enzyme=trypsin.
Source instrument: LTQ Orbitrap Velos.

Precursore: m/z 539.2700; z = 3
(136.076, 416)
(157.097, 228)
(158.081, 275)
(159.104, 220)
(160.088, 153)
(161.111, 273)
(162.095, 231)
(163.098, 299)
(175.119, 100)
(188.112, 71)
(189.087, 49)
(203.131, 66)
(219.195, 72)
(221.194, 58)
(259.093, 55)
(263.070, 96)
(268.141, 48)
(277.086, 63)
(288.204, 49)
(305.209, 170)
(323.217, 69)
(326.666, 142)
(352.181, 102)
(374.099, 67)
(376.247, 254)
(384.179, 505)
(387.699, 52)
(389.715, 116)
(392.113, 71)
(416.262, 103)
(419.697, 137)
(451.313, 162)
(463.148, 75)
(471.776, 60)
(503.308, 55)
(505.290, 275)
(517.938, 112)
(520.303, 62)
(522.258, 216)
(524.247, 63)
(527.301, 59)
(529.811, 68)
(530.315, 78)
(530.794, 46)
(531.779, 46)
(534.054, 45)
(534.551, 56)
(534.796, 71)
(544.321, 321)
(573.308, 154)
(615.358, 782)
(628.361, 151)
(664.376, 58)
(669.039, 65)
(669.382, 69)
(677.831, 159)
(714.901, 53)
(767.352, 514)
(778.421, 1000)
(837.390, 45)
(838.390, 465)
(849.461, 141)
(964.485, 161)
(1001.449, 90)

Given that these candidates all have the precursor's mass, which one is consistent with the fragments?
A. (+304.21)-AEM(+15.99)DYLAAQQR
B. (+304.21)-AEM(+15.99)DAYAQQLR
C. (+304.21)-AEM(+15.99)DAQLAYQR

B fits best.

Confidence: very strong, 99%
Assigned peaks:
m/z 778.42: y6
m/z 615.36: y5
m/z 767.35: b4
m/z 838.39: b5
m/z 136.08: Imm-Y
m/z 544.32: y4
m/z 505.29: b2
m/z 376.25: b1
m/z 964.49: y8
m/z 849.46: y7
m/z 389.72: y6^2
m/z 517.94: prec-CH4SO^3
m/z 416.26: y3
m/z 175.12: y1
m/z 263.07: int M(+15.99)D
m/z 1001.45: b6
m/z 463.15: int EM(+15.99)DA
m/z 392.11: int EM(+15.99)D
m/z 374.10: int EM(+15.99)D-H2O
m/z 277.09: int EM(+15.99)
m/z 527.30: y4-NH3
m/z 288.20: y2